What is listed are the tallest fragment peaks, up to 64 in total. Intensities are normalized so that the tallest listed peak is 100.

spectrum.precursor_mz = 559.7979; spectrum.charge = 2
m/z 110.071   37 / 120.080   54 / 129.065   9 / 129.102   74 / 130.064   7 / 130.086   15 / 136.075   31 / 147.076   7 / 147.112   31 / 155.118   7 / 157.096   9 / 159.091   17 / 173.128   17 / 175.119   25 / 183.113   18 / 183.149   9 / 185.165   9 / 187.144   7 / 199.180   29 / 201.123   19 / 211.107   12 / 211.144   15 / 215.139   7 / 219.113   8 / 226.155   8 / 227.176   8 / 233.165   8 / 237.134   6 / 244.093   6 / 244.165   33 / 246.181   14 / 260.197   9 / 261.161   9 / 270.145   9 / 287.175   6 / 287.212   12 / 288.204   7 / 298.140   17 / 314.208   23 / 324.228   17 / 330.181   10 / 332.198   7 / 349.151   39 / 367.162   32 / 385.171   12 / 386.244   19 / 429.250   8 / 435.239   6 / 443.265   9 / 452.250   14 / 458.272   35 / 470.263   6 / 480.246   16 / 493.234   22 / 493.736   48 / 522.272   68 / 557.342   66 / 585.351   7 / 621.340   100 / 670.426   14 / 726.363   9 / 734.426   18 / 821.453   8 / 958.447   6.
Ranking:
1. (-17.03)-QVSSIVSM(+15.99)LR (99%)
Modifications: cyclisation to pyroglutamate on the N-terminus and oxidation on M8
Elemental formula: C47H83N13O16S
Monoisotopic mass: 1117.5801 Da
Mass error: +1.0 ppm
Explained intensity: 37%
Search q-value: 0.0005
Peaks accounted for: y5 at 621.340, y4 at 522.272, y5-CH4SO at 557.342, y4-CH4SO at 458.272, b4-H2O at 367.162, y1 at 175.119, a2 at 183.113, y6 at 734.426, b3 at 298.140, b5-H2O at 480.246, y6-CH4SO at 670.426, b4 at 385.171, b2 at 211.107, a3 at 270.145, y7 at 821.453, y2 at 288.204, y3 at 435.239

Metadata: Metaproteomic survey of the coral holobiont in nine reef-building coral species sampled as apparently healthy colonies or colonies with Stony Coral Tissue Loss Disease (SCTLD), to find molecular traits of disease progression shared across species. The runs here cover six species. Sample conditions: organism: Meandrina meandrites; material: coral nubbin (tissue with skeleton). Cleavage enzyme: trypsin. Acquisition instrument: Orbitrap Fusion Lumos.